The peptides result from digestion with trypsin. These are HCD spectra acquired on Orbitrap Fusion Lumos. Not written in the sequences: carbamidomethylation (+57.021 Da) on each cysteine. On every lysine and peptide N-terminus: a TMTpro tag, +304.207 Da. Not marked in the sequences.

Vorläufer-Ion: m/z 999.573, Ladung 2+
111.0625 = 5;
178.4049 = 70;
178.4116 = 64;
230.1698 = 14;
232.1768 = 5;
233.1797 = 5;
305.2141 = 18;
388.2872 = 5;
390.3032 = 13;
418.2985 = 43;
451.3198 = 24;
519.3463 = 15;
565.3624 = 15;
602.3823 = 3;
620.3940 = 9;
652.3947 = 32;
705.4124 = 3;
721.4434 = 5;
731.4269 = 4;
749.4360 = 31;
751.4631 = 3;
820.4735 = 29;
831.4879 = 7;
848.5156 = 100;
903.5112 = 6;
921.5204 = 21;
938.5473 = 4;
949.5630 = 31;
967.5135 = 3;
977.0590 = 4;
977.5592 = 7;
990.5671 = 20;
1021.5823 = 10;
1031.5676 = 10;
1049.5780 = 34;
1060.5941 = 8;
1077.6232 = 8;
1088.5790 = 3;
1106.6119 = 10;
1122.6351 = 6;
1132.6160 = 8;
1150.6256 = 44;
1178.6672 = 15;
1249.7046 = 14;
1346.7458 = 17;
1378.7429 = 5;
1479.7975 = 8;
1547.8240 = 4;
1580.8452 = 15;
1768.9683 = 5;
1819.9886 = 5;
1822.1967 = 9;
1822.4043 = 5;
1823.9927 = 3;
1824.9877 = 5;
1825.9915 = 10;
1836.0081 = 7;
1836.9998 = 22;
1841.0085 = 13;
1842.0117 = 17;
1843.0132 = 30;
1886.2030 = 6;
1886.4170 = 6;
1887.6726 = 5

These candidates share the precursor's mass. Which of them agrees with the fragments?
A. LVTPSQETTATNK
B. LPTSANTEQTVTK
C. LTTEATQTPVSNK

Option C, LTTEATQTPVSNK. b and y ion matches: 5 for A, 4 for B and 22 for C.

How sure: secure
Explained peaks:
  305.2141 intact tag
  390.3032 a1
  418.2985 b1
  451.3198 y1
  519.3463 b2
  565.3624 y2
  602.3823 b3-H2O
  620.3940 b3
  652.3947 y3
  721.4434 a4
  731.4269 b4-H2O
  749.4360 b4
  751.4631 y4
  820.4735 b5
  831.4879 y5-NH3
  848.5156 y5
  903.5112 b6-H2O
  921.5204 b6
  949.5630 y6
  990.5671 p-H2O(2+)
  1021.5823 a7
  1031.5676 b7-H2O
  1049.5780 b7
  1060.5941 y7-NH3
  1077.6232 y7
  1122.6351 a8
  1132.6160 b8-H2O
  1150.6256 b8
  1178.6672 y8
  1249.7046 y9
  1346.7458 b10
  1378.7429 y10
  1479.7975 y11
  1547.8240 b12
  1580.8452 y12